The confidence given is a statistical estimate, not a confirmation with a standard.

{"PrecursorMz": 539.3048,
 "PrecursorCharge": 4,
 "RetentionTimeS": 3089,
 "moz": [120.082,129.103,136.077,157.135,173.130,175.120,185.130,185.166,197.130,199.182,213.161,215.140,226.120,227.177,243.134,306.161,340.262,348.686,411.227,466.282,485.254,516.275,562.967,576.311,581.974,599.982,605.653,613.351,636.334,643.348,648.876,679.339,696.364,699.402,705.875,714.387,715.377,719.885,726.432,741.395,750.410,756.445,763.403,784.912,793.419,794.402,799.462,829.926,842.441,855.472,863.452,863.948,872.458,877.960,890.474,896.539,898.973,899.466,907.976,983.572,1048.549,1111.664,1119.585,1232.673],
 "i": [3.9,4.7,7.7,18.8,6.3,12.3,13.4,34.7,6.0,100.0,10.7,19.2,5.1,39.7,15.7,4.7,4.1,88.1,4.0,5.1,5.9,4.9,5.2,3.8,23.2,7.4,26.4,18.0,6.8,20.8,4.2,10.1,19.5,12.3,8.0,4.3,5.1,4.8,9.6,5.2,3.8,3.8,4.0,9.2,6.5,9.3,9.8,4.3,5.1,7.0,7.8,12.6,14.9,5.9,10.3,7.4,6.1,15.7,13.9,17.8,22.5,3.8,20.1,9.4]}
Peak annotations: 199.18 is a2, 348.69 is y5 2+, 227.18 is b2, 605.65 is y16 3+, 581.97 is y15 3+, 643.35 is y17 3+, 696.36 is y5, 157.14 is IA-CO internal, 899.47 is y16-NH3 2+, 872.46 is y15 2+, 907.98 is y16 2+, 185.13 is IA internal, 863.95 is y15-NH3 2+, 175.12 is y1, 679.34 is y5-NH3, 784.91 is y13-NH3 2+, 705.88 is y11-NH3 2+, 863.45 is y15-H2O 2+, 136.08 is immonium Y, 793.42 is y13 2+, 898.97 is y16-H2O 2+, 741.40 is y12-NH3 2+, 562.97 is y14 3+, 516.28 is y4-NH3, 306.16 is y2, 714.39 is y11 2+, 340.26 is b3
Candidate: LIIAGTSAYARLIDYARMR, probability 99%
Modified residues: none
Calculated mass: 2153.1779 Da
Precursor error: +5.6 ppm
Measured neutral mass: 2153.190 Da
Order taken from the database: S7-A8, Y9-D14, Y15-R17

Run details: The sample originates from Homo sapiens. Digestion enzyme: trypsin. Method used for fragmentation: HCD.